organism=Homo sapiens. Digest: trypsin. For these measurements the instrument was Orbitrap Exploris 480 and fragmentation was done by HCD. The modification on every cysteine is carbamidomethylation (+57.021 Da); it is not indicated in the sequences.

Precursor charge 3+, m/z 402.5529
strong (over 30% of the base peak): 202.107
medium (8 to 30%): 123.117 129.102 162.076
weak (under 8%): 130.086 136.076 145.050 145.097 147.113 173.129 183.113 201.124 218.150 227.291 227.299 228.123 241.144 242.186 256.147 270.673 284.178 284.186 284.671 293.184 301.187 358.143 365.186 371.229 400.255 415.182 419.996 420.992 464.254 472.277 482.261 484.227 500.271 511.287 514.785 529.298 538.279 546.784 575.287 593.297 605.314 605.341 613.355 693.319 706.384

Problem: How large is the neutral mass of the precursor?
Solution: 1204.637 Da, the result of (m/z minus 1.00728) times 3.

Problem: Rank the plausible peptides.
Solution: LKEEIEVM[Oxidation]AK (near certain)

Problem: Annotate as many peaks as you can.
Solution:
129.102  y1-H2O+
593.297  y5+
464.254  y4+
500.271  b4+
575.287  y5-H2O+
365.186  y3+
529.298  y5-CH4SO+
400.255  y4-CH4SO+
147.113  y1+
218.150  y2+
546.784  y9++
201.124  y2-NH3+
301.187  y3-CH4SO+
472.277  a4+
482.261  b4-H2O+
613.355  b5+
242.186  b2+
130.086  y1-NH3+
706.384  y6+
514.785  y9-CH4SO++
371.229  b3+

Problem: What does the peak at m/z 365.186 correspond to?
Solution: The peak at m/z 365.186 belongs to y3+, i.e. the last 3 residues (MAK), charge 1+.